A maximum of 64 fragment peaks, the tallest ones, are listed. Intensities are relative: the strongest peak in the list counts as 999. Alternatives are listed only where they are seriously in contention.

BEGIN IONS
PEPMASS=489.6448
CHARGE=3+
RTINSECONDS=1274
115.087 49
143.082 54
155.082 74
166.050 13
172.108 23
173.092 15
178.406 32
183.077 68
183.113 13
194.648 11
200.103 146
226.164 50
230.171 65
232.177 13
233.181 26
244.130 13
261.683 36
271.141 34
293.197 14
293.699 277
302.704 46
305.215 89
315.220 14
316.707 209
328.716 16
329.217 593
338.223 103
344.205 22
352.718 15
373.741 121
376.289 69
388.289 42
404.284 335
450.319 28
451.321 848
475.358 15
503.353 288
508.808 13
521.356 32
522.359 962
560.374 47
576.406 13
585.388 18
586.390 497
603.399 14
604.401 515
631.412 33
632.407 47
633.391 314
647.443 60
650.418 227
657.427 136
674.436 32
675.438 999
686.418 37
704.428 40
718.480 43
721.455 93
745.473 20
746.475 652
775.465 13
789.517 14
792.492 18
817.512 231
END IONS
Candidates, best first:
#1 (+304.21)-VVTAAAQAK(+304.21) [99%]
Molecular formula: C53[13C]14H117N13[15N]4O18
Error: +0.8 ppm
Bond coverage: 8 of 8
Source protein: Treacle protein (TCOF1, Q13428)
Protein positions: 812-820
Measured neutral mass: 1465.913 Da
Order not shown by the fragments: none
Peak labels: 675.438: b4 | 522.359: y2 | 451.321: y1 | 746.475: b5 | 604.401: b3 | 586.390: b3-H2O | 404.284: b1 | 633.391: y3-NH3 | 503.353: b2 | 817.512: b6 | 650.418: y3 | 200.103: internal AQ | 657.427: b4-H2O | 721.455: y4 | 305.215: whole tag | 155.082: internal TA-H2O | 376.289: a1 | 647.443: a4 | 143.082: internal AA | 226.164: y1++ | 115.087: internal AA-CO | 632.407: y3-H2O | 718.480: a5 | 704.428: y4-NH3 | 261.683: y2++ | 271.141: internal AAQ | 172.108: internal AQ-CO | 792.492: y5 | 352.718: y4-NH3++ | 475.358: a2 | 173.092: internal TA | 789.517: a6 | 244.130: internal TAA | 576.406: a3 | 775.465: y5-NH3

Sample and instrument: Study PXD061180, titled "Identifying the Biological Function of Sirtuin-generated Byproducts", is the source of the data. The specimen is from Homo sapiens. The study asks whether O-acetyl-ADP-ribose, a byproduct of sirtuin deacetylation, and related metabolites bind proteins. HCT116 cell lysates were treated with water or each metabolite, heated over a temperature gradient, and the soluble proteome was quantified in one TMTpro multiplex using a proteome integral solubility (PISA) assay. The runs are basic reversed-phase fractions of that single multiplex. Sample conditions: strain: HCT116; material: cell lysate; extract: soluble fraction after 48-58 °C heat gradient; multiplexed treatments: water control, O-acetyl-ADP-ribose, ADP-ribose, nicotinamide, NAD, AMP (1 mM each). Enzyme: trypsin. Data were collected with HCD fragmentation on Orbitrap Fusion Lumos.